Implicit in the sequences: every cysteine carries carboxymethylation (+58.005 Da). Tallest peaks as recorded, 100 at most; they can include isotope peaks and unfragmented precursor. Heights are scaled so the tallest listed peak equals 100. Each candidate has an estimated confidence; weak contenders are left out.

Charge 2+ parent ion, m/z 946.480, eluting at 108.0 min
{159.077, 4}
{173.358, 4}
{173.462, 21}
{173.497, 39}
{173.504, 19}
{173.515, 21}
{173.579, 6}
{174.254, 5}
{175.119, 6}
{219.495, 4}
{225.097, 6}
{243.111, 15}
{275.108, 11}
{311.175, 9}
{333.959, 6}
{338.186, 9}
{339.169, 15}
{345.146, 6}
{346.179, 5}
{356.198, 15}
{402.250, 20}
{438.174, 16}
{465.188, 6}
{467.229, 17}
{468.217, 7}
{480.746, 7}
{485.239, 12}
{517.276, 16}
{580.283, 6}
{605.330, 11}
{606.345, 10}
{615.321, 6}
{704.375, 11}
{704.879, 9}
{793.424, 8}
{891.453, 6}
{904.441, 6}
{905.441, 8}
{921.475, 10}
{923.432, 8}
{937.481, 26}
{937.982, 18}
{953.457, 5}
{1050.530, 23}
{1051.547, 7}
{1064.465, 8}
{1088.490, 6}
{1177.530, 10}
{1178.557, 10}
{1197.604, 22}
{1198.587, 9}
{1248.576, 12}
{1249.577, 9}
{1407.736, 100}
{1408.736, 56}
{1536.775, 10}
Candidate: QNLEPLFEQYINDLR
Chance of being right: 95%
Calculated monoisotopic mass: 1890.9476 Da; Intensity explained: 56%; Bond coverage: 9 of 14; Measured neutral mass: 1890.945 Da; Residues the ladder does not order: Q1-N2, P5-L6, Y10-I11, N12-L14
Assigned peaks: 175.119: y1 | 225.097: b2-H2O | 243.111: b2 | 338.186: b3-H2O | 339.169: b3-NH3 | 356.198: b3 | 467.229: b4-H2O | 468.217: b4-NH3 | 485.239: b4 | 517.276: y4 | 615.321: PLFEQ internal | 704.375: y11++ | 704.879: y11++ isotope | 793.424: y6 | 904.441: y7-NH3 | 921.475: y7 | 937.481: prec-H2O++ | 937.982: prec-H2O++ isotope | 1050.530: y8 | 1197.604: y9 | 1407.736: y11 | 1408.736: y11 isotope | 1536.775: y12

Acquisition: This one is from Sus scrofa. Digestion was done with trypsin. The mass spectrometer used for acquisition was Orbitrap Fusion.